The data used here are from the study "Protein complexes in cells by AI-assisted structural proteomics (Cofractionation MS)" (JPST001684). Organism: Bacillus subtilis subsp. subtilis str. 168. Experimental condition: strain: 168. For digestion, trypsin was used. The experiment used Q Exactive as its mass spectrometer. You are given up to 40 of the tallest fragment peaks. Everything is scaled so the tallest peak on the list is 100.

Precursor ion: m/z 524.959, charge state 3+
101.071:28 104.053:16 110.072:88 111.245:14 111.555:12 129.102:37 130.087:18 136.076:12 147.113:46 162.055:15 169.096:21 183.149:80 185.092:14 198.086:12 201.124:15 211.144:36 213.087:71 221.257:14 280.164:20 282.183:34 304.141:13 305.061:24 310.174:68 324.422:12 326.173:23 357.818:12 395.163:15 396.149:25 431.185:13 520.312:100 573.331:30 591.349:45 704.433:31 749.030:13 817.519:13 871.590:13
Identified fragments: {"a1+": 101.071, "y1-H2O+": 129.102, "y1-NH3+": 130.087, "imm(Y)": 136.076, "y1+": 147.113, "b2-H2O+": 198.086, "internal LAP": 282.183, "y2+": 310.174, "internal LPD": 326.173, "b4+": 431.185, "y4+": 520.312, "y5+": 591.349, "y6+": 704.433, "y7+": 817.519}
Peptide: QSQSLPDLLAPIYK - near certain, 99%
PTMs: none
Formula: C72H117N17O22
Cleavages seen: 7 of 13
Species: Bacillus subtilis
Observed mass: 1571.855 Da
Order not shown by the fragments: Q1-S4, L5-D7, P11-I12